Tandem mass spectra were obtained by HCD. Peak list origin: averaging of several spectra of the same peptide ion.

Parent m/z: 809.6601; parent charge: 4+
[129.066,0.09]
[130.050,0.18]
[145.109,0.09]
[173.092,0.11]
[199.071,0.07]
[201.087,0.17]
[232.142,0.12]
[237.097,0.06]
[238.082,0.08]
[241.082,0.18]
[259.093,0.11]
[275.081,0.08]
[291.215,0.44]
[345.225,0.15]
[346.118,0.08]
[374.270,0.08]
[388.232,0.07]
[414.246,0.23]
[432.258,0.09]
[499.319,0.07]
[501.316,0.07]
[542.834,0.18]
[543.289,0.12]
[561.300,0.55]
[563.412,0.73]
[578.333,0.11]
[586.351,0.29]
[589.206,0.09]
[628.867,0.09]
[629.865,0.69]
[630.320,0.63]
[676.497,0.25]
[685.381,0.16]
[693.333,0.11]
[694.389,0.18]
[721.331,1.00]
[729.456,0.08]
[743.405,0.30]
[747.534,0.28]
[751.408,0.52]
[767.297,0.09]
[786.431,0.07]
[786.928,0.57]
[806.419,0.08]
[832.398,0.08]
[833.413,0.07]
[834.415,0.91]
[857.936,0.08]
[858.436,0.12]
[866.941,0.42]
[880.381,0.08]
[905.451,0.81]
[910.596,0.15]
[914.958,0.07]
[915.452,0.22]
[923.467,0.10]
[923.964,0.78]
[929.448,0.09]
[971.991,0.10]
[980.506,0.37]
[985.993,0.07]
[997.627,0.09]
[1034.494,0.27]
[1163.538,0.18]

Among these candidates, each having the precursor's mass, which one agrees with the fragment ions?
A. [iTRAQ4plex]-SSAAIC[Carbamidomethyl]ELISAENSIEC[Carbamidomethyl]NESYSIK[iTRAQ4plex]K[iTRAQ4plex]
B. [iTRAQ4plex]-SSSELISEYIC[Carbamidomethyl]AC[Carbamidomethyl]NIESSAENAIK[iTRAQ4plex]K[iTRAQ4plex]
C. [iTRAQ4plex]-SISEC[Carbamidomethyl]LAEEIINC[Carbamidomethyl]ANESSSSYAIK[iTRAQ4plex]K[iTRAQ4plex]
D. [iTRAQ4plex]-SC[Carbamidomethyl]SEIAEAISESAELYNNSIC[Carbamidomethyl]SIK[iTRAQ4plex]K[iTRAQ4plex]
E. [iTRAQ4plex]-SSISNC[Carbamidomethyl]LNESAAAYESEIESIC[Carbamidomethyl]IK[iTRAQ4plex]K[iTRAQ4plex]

The peptide is [iTRAQ4plex]-SISEC[Carbamidomethyl]LAEEIINC[Carbamidomethyl]ANESSSSYAIK[iTRAQ4plex]K[iTRAQ4plex] (C). b and y ions matched: 5 for A, 6 for B, 26 for C, 6 for D and 5 for E.

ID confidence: confident, 99%
Ion assignments:
291.215 → y1
563.412 → y2
676.497 → y3
747.534 → y4
374.270 → y4^2+
910.596 → y5
997.627 → y6
499.319 → y6^2+
542.834 → y7^2+
586.351 → y8^2+
629.865 → y9^2+
694.389 → y10^2+
751.408 → y11^2+
786.928 → y12^2+
866.941 → y13^2+
923.964 → y14^2+
980.506 → y15^2+
232.142 → b1
345.225 → b2
432.258 → b3
561.300 → b4
721.331 → b5
834.415 → b6
905.451 → b7
1034.494 → b8
1163.538 → b9
685.381 → y10-18^2+
857.936 → y13-18^2+
858.436 → y13-17^2+
914.958 → y14-18^2+
915.452 → y14-17^2+
971.991 → y15-17^2+
414.246 → b3-18
543.289 → b4-18
693.333 → a5
806.419 → a6
173.092 → int AE-28
201.087 → int AE
241.082 → int EE-18
259.093 → int EE
275.081 → int NC[Carbamidomethyl]
346.118 → int NC[Carbamidomethyl]A
145.109 → tag ion